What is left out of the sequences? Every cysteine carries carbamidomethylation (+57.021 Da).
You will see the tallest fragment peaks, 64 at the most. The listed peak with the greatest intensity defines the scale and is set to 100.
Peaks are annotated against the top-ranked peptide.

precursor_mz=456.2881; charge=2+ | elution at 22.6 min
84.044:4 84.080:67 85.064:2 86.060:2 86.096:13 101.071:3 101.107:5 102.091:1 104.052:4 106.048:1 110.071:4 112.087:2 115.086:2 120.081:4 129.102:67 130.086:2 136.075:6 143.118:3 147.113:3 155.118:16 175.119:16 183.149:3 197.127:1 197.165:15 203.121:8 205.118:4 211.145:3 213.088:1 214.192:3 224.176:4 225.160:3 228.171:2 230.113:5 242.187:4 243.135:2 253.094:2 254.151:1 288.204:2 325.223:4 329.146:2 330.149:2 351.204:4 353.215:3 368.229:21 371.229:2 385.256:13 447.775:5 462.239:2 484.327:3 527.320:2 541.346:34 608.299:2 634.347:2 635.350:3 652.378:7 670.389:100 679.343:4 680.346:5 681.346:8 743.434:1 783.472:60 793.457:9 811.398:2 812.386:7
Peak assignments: 175.119 -> y1 | 288.204 -> y2 | 385.256 -> y3 | 484.327 -> y4 | 541.346 -> y5 | 670.389 -> y6 | 783.472 -> y7 | 242.187 -> b2 | 371.229 -> b3 | 527.320 -> b5 | 368.229 -> y3-NH3 | 652.378 -> y6-H2O | 224.176 -> b2-H2O | 225.160 -> b2-NH3 | 353.215 -> b3-H2O | 101.107 -> a1 | 214.192 -> a2 | 447.775 -> prec-NH3++ | 183.149 -> internal PL-CO | 197.127 -> internal VP | 211.145 -> internal PL | 243.135 -> internal IE | 254.151 -> internal GVP | 84.044 -> E-H2O immonium | 84.080 -> K-NH3 immonium | 86.096 -> L/I immonium | 112.087 -> R-NH3 immonium
Top candidate: KIEGVPLR, firm, 99%
Theoretical neutral mass: 910.5600 Da; Precursor error: +1.8 ppm; Explained intensity: 64%; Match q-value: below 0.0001; Protein: SWI2/SNF2-containing PHD finger protein (TGME49_236970, S8EW83); Residues: 427-434; Precursor neutral mass: 910.562 Da; Order not fixed by the main ion series: none

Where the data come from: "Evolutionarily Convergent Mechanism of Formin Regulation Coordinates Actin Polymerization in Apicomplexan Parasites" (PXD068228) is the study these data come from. This sample is of Toxoplasma gondii ME49 origin. Sample conditions: strain: ME49; extract: in-gel tryptic digest. The protease here was trypsin. Mass spectrometer used: Orbitrap Eclipse.